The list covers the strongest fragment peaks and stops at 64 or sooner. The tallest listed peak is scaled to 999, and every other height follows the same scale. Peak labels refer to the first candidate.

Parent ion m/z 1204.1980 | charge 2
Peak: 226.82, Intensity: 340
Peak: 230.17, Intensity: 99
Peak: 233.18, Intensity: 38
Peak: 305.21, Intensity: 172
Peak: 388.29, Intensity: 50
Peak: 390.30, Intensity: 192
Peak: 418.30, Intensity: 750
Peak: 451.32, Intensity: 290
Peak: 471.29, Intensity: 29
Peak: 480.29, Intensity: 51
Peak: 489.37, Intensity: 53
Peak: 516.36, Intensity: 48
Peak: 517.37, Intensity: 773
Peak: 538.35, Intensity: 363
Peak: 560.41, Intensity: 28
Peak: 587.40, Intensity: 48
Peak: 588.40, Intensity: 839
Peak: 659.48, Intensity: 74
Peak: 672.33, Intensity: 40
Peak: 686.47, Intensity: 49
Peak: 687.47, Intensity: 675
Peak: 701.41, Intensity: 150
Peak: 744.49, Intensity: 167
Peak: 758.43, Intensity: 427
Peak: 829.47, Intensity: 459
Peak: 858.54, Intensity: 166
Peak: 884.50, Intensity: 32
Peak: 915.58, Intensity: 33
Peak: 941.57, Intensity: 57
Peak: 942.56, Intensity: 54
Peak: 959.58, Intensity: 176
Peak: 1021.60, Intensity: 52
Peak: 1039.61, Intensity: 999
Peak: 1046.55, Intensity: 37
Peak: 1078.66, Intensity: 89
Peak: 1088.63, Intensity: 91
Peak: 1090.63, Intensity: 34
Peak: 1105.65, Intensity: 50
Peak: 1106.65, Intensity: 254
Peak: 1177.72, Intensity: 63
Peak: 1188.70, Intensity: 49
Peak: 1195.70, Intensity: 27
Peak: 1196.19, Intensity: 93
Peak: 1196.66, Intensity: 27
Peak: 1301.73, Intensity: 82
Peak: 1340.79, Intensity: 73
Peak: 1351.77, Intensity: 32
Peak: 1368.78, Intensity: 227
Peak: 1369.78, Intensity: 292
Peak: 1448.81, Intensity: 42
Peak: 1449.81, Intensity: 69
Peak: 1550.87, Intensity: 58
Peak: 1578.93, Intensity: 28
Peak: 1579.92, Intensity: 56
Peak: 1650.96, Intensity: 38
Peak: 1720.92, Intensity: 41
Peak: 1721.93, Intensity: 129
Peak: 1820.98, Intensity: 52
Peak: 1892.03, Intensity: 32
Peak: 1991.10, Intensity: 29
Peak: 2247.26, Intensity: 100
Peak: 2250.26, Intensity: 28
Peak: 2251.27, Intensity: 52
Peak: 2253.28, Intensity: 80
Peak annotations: [(1039.61, "y7"), (588.40, "b3"), (517.37, "b2"), (418.30, "b1"), (687.47, "b4"), (829.47, "y5"), (758.43, "y4"), (538.35, "y2"), (1369.78, "b10 isotope"), (451.32, "y1"), (1106.65, "b8"), (1368.78, "b10"), (390.30, "a1"), (959.58, "b7"), (305.21, "tag ion"), (744.49, "b5"), (858.54, "b6"), (701.41, "y3"), (1088.63, "b8-H2O"), (1078.66, "a8"), (1301.73, "y9"), (659.48, "a4"), (1340.79, "a10"), (1449.81, "y10 isotope"), (941.57, "b7-H2O"), (942.56, "y6"), (489.37, "a2"), (1021.60, "y7-H2O"), (1188.70, "b9-NH3"), (1448.81, "y10"), (1720.92, "y13"), (1578.93, "b12"), (560.41, "a3")]
Proposed peptides:
  (+304.21)-LVAVGNTFVYPIAGYSK(+304.21) - 99%
Modifications: a TMTpro tag on the N-terminus and a TMTpro tag on K17
Monoisotopic mass: 2406.3808 Da
Precursor mass error: +0.3 ppm
Share of listed intensity explained: 81%
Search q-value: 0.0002
Order not shown by the fragments: V9-Y10

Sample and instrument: Proteolytic enzyme: trypsin. Source instrument: Orbitrap Fusion Lumos.